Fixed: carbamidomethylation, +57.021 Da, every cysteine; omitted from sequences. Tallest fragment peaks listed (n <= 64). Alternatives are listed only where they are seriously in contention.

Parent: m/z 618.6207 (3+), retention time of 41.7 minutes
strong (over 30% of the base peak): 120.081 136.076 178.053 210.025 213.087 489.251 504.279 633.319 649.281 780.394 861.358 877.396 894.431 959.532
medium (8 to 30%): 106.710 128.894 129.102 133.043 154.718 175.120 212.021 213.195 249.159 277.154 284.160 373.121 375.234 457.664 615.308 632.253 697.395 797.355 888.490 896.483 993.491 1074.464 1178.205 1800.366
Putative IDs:
1. KM(ox)NVCPDVNFEELSR [firm]
Precursor error: -2.4 ppm | Explained intensity: 65% | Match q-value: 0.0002 | Residues whose order the peaks leave open: K1-V4, P6-D7, L13-S14
Ions assigned: {"175.120": "y1 +R", "375.234": "y3 +LS", "504.279": "y4 +E", "633.319": "y5 +E", "780.394": "y6 +F", "894.431": "y7 +N", "993.491": "y8 +V", "489.251": "b4", "649.281": "b5 +C", "861.358": "b7 +PD", "1074.464": "b9 +VN", "615.308": "y5-H2O", "877.396": "y7-NH3", "632.253": "b5-NH3", "797.355": "b7-CH4SO", "213.087": "internal-PD", "373.121": "internal-CPD", "120.081": "immonium F", "133.043": "immonium C(cam)"}

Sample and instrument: The digest was prepared with trypsin. Instrument used: Q Exactive. Fragmentation used: HCD.